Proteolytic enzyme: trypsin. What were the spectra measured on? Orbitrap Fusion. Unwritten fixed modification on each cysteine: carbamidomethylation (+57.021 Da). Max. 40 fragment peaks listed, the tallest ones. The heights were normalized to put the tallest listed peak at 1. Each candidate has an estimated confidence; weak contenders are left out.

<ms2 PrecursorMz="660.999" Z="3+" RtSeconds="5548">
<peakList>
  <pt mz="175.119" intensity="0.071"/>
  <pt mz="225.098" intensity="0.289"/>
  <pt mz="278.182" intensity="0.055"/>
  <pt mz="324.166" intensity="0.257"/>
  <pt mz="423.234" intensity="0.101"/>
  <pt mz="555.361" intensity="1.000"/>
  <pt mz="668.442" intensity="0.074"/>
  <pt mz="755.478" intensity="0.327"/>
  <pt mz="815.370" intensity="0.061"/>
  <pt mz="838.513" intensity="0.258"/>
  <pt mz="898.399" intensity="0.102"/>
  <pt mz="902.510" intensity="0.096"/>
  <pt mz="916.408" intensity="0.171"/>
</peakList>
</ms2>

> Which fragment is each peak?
{"y1": 175.119, "y5": 555.361, "y5++": 278.182, "y6": 668.442, "y7": 755.478, "y8": 902.510, "b2": 225.098, "b3": 324.166, "b4": 423.234, "b7": 815.370, "b8": 916.408, "y8-CH4SO": 838.513, "b8-H2O": 898.399}

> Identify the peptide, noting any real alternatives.
SHVVYDNTYM(ox)SLPALVR [confident, 99%]

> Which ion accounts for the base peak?
m/z 555.361 is labelled y5, which refers to the last 5 residues (PALVR), charge 1+.

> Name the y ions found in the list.
y1, y5, y6, y7 and y8.